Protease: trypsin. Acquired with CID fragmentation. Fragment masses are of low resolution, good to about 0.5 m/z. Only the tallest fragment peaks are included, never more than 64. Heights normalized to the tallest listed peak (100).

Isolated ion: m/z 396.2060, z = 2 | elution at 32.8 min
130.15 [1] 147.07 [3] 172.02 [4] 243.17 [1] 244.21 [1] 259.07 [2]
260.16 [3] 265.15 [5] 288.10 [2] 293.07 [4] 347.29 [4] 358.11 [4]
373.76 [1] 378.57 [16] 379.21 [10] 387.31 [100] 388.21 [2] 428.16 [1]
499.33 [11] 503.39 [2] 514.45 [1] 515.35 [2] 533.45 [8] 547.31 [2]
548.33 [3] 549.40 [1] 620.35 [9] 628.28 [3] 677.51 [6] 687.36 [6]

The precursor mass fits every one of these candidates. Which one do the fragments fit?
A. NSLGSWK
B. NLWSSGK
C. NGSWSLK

C; NGSWSLK.

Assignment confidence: 99%
Assignments: 147.07 (y1), 172.02 (b2), 259.07 (b3), 260.16 (y2), 347.29 (y3), 387.31 (p-H2O++), 515.35 (y4-H2O), 533.45 (y4), 620.35 (y5), 628.28 (b6-NH3)